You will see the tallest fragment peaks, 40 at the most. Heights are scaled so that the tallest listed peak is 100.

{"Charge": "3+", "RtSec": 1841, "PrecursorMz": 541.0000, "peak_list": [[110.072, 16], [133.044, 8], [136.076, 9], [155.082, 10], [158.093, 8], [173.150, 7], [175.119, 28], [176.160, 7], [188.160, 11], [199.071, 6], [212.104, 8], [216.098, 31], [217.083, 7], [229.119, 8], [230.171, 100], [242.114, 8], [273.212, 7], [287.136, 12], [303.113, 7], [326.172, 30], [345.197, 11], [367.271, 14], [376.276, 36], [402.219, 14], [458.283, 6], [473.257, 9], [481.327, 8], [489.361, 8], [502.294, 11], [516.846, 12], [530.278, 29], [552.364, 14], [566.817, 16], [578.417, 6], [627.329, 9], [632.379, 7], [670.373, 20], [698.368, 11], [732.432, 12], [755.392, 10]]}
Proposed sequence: [TMT6plex]-DK[TMT6plex]TAEEIK[TMT6plex] - fairly confident, 90%
PTMs: a TMT 6/10/11-plex tag on the N-terminus, a TMT 6/10/11-plex tag on K2 and a TMT 6/10/11-plex tag on K8; Chemical formula: C63[13C]12H128N13[15N]3O22; Calculated mass: 1619.9703 Da; Matched intensity: 31%; From protein: ATP synthase mitochondrial F1 complex assembly factor 1 (Atpaf1, Q811I0); Species: Mus musculus; Precursor neutral mass: 1619.978 Da; Order not fixed by the main ion series: K2-E5
Fragment ions: tag ion 230.171; b1 345.197; y1 376.276; y2 489.361; b5++ 502.294; b6++ 566.817

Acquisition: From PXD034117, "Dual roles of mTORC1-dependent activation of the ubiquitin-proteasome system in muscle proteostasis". The sample was obtained from Mus musculus. Sample details: material: skeletal muscle. Protein cleavage by trypsin. Measured on Q Exactive HF.